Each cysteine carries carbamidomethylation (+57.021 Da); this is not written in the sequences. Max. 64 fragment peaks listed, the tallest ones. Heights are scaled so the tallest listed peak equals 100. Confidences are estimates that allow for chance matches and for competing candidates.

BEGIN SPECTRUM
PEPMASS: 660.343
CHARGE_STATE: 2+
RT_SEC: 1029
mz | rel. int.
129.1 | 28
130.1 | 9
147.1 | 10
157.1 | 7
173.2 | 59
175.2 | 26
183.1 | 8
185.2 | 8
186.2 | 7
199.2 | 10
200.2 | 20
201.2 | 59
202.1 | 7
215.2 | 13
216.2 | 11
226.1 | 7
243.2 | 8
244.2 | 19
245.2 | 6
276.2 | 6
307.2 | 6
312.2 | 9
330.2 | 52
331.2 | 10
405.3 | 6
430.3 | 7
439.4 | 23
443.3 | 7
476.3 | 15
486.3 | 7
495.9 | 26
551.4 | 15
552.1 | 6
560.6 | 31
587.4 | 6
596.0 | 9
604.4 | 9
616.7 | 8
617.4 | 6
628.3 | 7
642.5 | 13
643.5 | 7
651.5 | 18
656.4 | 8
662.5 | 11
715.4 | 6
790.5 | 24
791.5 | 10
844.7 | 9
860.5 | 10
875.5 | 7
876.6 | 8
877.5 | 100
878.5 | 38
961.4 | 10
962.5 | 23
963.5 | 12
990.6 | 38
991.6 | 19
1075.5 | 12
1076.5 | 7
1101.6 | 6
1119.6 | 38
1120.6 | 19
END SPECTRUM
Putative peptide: SLEISEGKATER
Assignment confidence: 0.99
Not ruled out: nothing close
Formula: C54H94N16O22
Calculated monoisotopic mass: 1318.6729 Da
Bonds covered: 8 of 11
Protein match: Tropomyosin (A0A913Y901)
Location: 164-175
Protein's organism: Exaiptasia diaphana
Observed mass: 1318.671 Da
Residues the ladder does not order: S1-L2, E6-G7, T10-E11
What each peak is: y1-H2O at 157.1; a2 at 173.2; y1 at 175.2; b2-H2O at 183.1; b2 at 201.2; b3-H2O at 312.2; b3 at 330.2; y3 at 405.3; y8-H2O++ at 430.3; y8++ at 439.4; b4 at 443.3; y4 at 476.3; y9++ at 495.9; y10++ at 560.6; y5-NH3 at 587.4; y5 at 604.4; precursor-H2O++ at 651.5; y7 at 790.5; y7 M+1 at 791.5; y8-NH3 at 860.5; y8 at 877.5; y8 M+1 at 878.5; y9 at 990.6; y9 M+1 at 991.6; y10-H2O at 1101.6; y10 at 1119.6; y10 M+1 at 1120.6

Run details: This one is from Exaiptasia diaphana. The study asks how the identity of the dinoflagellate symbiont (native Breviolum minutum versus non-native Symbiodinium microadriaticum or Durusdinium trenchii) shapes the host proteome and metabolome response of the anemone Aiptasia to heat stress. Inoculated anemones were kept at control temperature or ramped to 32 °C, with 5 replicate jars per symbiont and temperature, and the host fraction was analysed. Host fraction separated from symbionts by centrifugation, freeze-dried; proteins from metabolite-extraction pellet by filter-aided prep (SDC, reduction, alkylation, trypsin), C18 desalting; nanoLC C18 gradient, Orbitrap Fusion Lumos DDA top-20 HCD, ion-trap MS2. Sample details: material: host tissue fraction (symbionts removed). Peptides were generated by digestion with trypsin. Spectra were acquired by HCD fragmentation; the instrument was Orbitrap Fusion Lumos. Expect fragment mass errors of up to 0.5 m/z.